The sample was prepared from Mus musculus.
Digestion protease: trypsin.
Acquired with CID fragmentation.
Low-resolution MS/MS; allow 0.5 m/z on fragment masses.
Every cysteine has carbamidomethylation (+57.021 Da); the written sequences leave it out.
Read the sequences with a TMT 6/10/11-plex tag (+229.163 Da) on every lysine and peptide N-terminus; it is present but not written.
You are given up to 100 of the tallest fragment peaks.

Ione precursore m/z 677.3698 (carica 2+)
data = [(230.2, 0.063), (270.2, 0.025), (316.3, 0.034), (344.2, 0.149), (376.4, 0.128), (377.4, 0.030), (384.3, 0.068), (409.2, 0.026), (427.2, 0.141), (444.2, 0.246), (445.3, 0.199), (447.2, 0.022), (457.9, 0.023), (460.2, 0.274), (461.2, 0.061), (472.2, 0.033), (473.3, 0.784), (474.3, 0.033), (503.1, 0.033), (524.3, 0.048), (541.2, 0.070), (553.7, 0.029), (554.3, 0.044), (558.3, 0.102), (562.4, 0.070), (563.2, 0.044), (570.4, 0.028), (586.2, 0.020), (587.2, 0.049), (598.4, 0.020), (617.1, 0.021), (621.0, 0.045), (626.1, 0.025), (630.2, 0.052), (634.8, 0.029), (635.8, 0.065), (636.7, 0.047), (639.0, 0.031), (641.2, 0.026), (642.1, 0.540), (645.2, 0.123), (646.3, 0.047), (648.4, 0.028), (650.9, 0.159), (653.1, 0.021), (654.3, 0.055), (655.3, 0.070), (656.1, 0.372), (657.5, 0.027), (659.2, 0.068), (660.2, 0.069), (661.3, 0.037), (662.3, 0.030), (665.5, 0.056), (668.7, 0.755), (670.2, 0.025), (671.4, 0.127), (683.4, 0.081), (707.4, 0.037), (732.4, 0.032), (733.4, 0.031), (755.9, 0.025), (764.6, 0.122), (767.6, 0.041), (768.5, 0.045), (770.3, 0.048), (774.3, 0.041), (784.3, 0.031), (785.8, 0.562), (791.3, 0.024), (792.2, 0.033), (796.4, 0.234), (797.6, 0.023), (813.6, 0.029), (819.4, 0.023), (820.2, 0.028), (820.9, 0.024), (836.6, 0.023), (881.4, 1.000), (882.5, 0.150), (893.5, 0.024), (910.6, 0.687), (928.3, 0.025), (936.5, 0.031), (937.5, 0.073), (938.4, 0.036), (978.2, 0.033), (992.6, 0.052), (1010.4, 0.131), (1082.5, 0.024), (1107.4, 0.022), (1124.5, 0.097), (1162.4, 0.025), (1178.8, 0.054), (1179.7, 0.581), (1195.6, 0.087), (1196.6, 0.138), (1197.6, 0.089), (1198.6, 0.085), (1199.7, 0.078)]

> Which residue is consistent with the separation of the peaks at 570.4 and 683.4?
Between the peaks lies a gap of 113.0, matching leucine or isoleucine (L/I), for which the residue mass is 113.1.

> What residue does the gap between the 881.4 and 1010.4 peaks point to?
The residue mass of glutamate (E) is 129.0, which matches the gap of 129.0.

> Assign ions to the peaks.
444.2 → y4
558.3 → y5 +N
671.4 → y6 +L
881.4 → y8 +PL
1010.4 → y9 +E
344.2 → b1 +N
473.3 → b2 +E
570.4 → b3 +P
683.4 → b4 +L
796.4 → b5 +L
910.6 → b6 +N
1179.7 → b9 +PGD
427.2 → y4-NH3
541.2 → y5-NH3
654.3 → y6-NH3
992.6 → y9-H2O
893.5 → b6-NH3
316.3 → a1
668.7 → p-H2O^2+
474.3 → b2 isotope
797.6 → b5 isotope
882.5 → y8 isotope

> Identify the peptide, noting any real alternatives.
NEPLLNPGDR
Match confidence: 99%

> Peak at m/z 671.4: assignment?
It is y6 at m/z 671.4: the last 6 residues (LNPGDR), charge 1+.

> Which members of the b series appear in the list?
b1, b2, b3, b4, b5, b6 and b9.

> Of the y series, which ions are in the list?
y4, y5, y6, y8 and y9.

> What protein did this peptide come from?
Disco-interacting protein 2 homolog A (Dip2a, Q8BWT5), residues 341 to 350.